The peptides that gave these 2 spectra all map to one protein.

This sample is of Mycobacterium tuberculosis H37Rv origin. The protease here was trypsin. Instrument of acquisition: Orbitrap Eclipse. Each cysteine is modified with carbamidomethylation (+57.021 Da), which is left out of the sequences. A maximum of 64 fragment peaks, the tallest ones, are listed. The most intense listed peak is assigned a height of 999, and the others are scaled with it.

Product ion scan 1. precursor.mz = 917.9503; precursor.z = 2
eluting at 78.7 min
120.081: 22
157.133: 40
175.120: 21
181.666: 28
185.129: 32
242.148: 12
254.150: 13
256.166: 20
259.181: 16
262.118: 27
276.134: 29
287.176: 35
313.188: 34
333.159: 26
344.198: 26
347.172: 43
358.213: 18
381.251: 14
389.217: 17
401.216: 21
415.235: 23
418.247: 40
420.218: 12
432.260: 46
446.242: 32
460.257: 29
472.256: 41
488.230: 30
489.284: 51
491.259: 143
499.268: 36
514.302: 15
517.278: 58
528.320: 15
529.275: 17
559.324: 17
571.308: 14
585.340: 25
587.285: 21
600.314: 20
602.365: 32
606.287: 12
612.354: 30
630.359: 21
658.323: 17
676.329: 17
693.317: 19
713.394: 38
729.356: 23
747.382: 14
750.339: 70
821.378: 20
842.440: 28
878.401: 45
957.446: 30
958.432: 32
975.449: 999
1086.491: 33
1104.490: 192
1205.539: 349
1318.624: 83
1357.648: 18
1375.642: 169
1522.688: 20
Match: ALAGFGLTEPGAGSDAGSTR (99%)
Assigned peaks:
120.081: 22 (F immonium)
157.133: 40 (a2)
175.120: 21 (y1)
181.666: 28 (none)
185.129: 32 (b2)
242.148: 12 (LAG internal)
254.150: 13 (none)
256.166: 20 (b3)
259.181: 16 (none)
262.118: 27 (GFG internal)
276.134: 29 (AGF internal)
287.176: 35 (none)
313.188: 34 (b4)
333.159: 26 (AGFG internal)
344.198: 26 (none)
347.172: 43 (none)
358.213: 18 (none)
381.251: 14 (none)
389.217: 17 (LAGF internal)
401.216: 21 (none)
415.235: 23 (none)
418.247: 40 (none)
420.218: 12 (y4)
432.260: 46 (a5)
446.242: 32 (none)
460.257: 29 (b5)
472.256: 41 (none)
488.230: 30 (y11(2+))
489.284: 51 (a6)
491.259: 143 (y5)
499.268: 36 (b6-H2O)
514.302: 15 (none)
517.278: 58 (b6)
528.320: 15 (none)
529.275: 17 (none)
559.324: 17 (none)
571.308: 14 (none)
585.340: 25 (none)
587.285: 21 (none)
600.314: 20 (none)
602.365: 32 (a7)
606.287: 12 (y6)
612.354: 30 (b7-H2O)
630.359: 21 (b7)
658.323: 17 (none)
676.329: 17 (none)
693.317: 19 (y7)
713.394: 38 (b8-H2O)
729.356: 23 (none)
747.382: 14 (none)
750.339: 70 (y8)
821.378: 20 (y9)
842.440: 28 (b9-H2O)
878.401: 45 (y10)
957.446: 30 (y11-H2O)
958.432: 32 (y11-NH3)
975.449: 999 (y11)
1086.491: 33 (y12-H2O)
1104.490: 192 (y12)
1205.539: 349 (y13)
1318.624: 83 (y14)
1357.648: 18 (y15-H2O)
1375.642: 169 (y15)
1522.688: 20 (none)

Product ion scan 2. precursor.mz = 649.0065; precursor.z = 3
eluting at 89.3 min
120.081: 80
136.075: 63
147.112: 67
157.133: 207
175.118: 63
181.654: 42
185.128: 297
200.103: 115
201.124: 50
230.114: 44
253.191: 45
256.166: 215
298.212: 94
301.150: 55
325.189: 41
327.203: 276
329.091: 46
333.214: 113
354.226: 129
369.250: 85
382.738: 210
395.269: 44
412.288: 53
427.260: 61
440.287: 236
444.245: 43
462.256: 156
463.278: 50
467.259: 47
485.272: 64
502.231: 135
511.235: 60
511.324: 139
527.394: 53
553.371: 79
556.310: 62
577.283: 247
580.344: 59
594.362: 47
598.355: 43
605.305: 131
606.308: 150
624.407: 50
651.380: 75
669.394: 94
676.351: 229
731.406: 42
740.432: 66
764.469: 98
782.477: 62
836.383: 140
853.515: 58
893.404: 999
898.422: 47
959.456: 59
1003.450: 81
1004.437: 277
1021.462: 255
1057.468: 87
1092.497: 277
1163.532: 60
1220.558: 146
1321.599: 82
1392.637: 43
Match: IAIAALATGAAQGCVDESVK (99%)
Assigned peaks:
120.081: 80 (none)
136.075: 63 (none)
147.112: 67 (y1)
157.133: 207 (a2)
175.118: 63 (none)
181.654: 42 (none)
185.128: 297 (b2)
200.103: 115 (AQ internal)
201.124: 50 (none)
230.114: 44 (ATG internal)
253.191: 45 (none)
256.166: 215 (AIA internal)
298.212: 94 (b3)
301.150: 55 (ATGA internal)
325.189: 41 (none)
327.203: 276 (AIAA internal)
329.091: 46 (none)
333.214: 113 (y3)
354.226: 129 (none)
369.250: 85 (b4)
382.738: 210 (none)
395.269: 44 (none)
412.288: 53 (none)
427.260: 61 (none)
440.287: 236 (b5)
444.245: 43 (y4-H2O)
462.256: 156 (y4)
463.278: 50 (none)
467.259: 47 (none)
485.272: 64 (none)
502.231: 135 (y9-H2O(2+))
511.235: 60 (y9(2+))
511.324: 139 (none)
527.394: 53 (none)
553.371: 79 (b6)
556.310: 62 (none)
577.283: 247 (y5)
580.344: 59 (none)
594.362: 47 (none)
598.355: 43 (none)
605.305: 131 (none)
606.308: 150 (none)
624.407: 50 (b7)
651.380: 75 (none)
669.394: 94 (none)
676.351: 229 (y6)
731.406: 42 (none)
740.432: 66 (none)
764.469: 98 (b9-H2O)
782.477: 62 (b9)
836.383: 140 (y7)
853.515: 58 (b10)
893.404: 999 (y8)
898.422: 47 (none)
959.456: 59 (none)
1003.450: 81 (y9-H2O)
1004.437: 277 (y9-NH3)
1021.462: 255 (y9)
1057.468: 87 (none)
1092.497: 277 (y10)
1163.532: 60 (y11)
1220.558: 146 (y12)
1321.599: 82 (y13)
1392.637: 43 (y14)

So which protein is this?
Possible acyl-CoA dehydrogenase FadE19 (MMGC) (fadE19, I6Y0W5).

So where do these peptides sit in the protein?
ALAGFGLTEPGAGSDAGSTR (127-146), IAIAALATGAAQGCVDESVK (258-277).

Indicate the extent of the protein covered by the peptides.
The protein has 394 residues and they cover 40 of them (10%).